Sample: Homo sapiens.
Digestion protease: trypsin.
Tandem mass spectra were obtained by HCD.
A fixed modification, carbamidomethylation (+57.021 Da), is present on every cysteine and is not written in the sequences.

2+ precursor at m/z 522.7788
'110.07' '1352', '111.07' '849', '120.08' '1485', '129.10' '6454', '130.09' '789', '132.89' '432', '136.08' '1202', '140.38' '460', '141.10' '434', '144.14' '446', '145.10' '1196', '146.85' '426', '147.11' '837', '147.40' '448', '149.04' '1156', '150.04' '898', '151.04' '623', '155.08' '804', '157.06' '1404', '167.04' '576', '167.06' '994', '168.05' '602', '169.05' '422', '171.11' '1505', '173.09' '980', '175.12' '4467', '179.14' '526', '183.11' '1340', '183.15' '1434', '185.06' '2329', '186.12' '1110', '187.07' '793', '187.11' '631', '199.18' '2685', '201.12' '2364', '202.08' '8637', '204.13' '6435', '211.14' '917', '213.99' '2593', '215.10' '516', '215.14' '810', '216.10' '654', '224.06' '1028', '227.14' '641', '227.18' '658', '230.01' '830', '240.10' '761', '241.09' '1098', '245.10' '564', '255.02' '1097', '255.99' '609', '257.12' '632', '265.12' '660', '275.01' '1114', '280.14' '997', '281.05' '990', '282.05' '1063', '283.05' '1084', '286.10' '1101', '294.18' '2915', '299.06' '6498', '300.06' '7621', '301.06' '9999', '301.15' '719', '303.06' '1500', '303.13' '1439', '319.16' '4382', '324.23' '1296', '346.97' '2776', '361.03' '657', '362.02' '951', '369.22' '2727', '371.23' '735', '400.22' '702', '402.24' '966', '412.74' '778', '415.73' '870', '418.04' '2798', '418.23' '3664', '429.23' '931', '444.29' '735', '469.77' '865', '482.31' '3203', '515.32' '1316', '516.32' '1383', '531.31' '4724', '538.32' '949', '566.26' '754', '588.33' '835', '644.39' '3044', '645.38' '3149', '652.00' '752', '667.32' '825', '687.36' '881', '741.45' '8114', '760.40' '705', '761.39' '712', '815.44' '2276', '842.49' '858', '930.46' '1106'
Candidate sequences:
  SNTPILVDGK at M+1 65%
  SN[Deamidated]TPILVDGK 25%
Protein match: Glucose-6-phosphate isomerase (GPI, P06744)
Location: 107-116
Measured neutral mass: 1043.543 Da (M+1 peak)
Fragment matches (first sequence):
129.10 y1-H2O
130.09 y1-NH3
147.11 y1
185.06 b2-NH3
186.12 y2-H2O
187.11 y2-NH3
202.08 b2
204.13 y2
286.10 b3-NH3
301.15 y3-H2O
303.13 b3
319.16 y3
324.23 internal-PIL
371.23 y7^2
400.22 y4-H2O
418.23 y4
469.77 y9-H2O^2
531.31 y5
538.32 internal-PILVD
741.45 y7
842.49 y8